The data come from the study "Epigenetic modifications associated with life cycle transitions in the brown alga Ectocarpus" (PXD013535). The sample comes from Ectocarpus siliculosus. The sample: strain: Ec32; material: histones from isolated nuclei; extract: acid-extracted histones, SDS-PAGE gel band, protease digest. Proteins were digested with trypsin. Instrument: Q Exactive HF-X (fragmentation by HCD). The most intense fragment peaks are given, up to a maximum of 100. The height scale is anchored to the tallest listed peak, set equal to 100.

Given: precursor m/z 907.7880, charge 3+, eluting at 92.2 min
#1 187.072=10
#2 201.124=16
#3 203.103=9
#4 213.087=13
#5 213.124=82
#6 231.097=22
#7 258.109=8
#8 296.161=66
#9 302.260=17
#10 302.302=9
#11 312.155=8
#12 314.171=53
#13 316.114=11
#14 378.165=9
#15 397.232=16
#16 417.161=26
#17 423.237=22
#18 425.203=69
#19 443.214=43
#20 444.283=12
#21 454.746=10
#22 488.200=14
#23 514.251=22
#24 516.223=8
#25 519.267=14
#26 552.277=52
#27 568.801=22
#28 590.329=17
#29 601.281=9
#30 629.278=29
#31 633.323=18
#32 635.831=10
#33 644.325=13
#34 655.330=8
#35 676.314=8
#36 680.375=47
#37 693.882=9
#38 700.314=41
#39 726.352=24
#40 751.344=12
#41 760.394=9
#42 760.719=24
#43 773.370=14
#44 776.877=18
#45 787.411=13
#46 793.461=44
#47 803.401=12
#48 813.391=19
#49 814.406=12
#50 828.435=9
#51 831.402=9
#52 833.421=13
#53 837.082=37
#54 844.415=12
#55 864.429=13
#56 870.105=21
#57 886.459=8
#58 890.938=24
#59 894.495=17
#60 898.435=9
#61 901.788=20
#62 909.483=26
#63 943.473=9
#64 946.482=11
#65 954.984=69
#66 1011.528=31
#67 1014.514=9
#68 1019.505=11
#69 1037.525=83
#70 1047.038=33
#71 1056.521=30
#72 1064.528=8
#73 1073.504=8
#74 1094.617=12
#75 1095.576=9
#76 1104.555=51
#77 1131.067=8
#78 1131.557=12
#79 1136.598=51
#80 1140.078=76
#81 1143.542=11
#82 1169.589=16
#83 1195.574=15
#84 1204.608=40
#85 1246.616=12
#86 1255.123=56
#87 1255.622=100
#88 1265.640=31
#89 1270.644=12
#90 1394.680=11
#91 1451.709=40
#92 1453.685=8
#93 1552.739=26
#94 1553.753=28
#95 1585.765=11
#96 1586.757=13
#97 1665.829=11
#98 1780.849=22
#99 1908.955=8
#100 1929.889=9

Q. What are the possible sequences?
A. (ac)-AVTEADAIKDLTGEEVEDLKETFR
Probability: 99%

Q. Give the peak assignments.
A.
423.237 → y3
552.277 → y4
680.375 → y5
793.461 → y6
397.232 → y6²⁺
454.746 → y7²⁺
1037.525 → y8
519.267 → y8²⁺
1136.598 → y9
568.801 → y9²⁺
1265.640 → y10
633.323 → y10²⁺
1394.680 → y11
1451.709 → y12
726.352 → y12²⁺
1552.739 → y13
776.877 → y13²⁺
1665.829 → y14
833.421 → y14²⁺
1780.849 → y15
890.938 → y15²⁺
1908.955 → y16
954.984 → y16²⁺
1011.528 → y17²⁺
1047.038 → y18²⁺
1104.555 → y19²⁺
1140.078 → y20²⁺
1204.608 → y21²⁺
803.401 → y21³⁺
1255.123 → y22²⁺
837.082 → y22³⁺
870.105 → y23³⁺
213.124 → b2
314.171 → b3
443.214 → b4
514.251 → b5
629.278 → b6
700.314 → b7
813.391 → b8
1056.521 → b10
1169.589 → b11
1270.644 → b12
635.831 → b12²⁺
1585.765 → b15
1019.505 → y8-H2O
1131.067 → y20-H2O²⁺
1131.557 → y20-NH3²⁺
1195.574 → y21-H2O²⁺
1246.616 → y22-NH3²⁺
296.161 → b3-H2O
425.203 → b4-H2O
655.330 → b13-H2O²⁺
898.435 → b17-H2O²⁺
601.281 → a6
901.788 → parent-H2O³⁺
187.072 → internal AD
201.124 → internal VT
203.103 → internal TE-CO
213.087 → internal TE-H2O
231.097 → internal TE
258.109 → internal ADA
316.114 → internal EAD
378.165 → internal ETF
417.161 → internal TEAD
1255.622 → y22²⁺ M+1
1553.753 → y13 M+1
1586.757 → b15 M+1